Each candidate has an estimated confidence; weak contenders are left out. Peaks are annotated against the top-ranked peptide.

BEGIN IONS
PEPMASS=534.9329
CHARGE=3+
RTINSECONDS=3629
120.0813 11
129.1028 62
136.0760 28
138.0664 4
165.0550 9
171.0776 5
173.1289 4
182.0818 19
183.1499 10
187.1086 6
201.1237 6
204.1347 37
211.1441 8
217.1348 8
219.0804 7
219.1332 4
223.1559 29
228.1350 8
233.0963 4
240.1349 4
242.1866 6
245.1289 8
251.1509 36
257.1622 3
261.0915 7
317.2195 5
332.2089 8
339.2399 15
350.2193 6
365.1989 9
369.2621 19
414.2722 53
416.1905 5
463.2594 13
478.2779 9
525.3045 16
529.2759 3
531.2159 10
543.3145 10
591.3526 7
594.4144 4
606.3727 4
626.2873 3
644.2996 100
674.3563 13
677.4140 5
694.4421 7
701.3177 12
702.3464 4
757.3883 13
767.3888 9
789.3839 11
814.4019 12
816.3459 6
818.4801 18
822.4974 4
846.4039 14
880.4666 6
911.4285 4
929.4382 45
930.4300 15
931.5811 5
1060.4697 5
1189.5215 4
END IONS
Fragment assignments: y2 +KG at 204.1347, y3 +L at 317.2195, y4 +P at 414.2722, y5 +E at 543.3145, y6 +M at 674.3563, y7 +D at 789.3839, y8 +G at 846.4039, b5 at 529.2759, b6 +D at 644.2996, b7 +L at 757.3883, b8 +G at 814.4019, b9 +D at 929.4382, b10 +M at 1060.4697, b11 +E at 1189.5215, y2-NH3 at 187.1086, y5-H2O at 525.3045, b6-H2O at 626.2873, b9-H2O at 911.4285, a2 at 201.1237, int. PL-CO at 183.1499, int. PL at 211.1441, int. ME-CO at 233.0963, int. LK at 242.1866, int. ME at 261.0915, int. PLK at 339.2399, int. DRSG at 416.1905
Match: LDRSGDLGDMEPLKG (0.99)
Molecular formula: C66H111N19O25S; Error: +3.1 ppm; Intensity explained: 49%; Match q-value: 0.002; Protein: Catenin delta-1 (CTNND1, O60716); Residues: 917-931; Organism: Homo sapiens; Neutral mass: 1601.777 Da; Residues whose order the peaks leave open: L1-G5, K14-G15
Probably co-isolated: HLVQKPFSL (2+), giving y2 at 219.1332, b2 at 251.1509, b3 at 350.2193, y4 at 463.2594, b4 at 478.2779, y5 at 591.3526, b5 at 606.3727, y7 at 818.4801

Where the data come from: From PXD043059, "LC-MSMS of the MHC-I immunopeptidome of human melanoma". The sample material stems from Homo sapiens. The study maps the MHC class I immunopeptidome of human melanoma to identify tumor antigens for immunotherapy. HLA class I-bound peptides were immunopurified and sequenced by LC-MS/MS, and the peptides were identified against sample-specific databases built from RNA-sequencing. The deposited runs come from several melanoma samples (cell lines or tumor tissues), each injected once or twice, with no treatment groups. Conditions of this sample: extract: MHC class I immunoprecipitated peptides. No protease was used to prepare these peptides. Mass spectrometer used: orbitrap.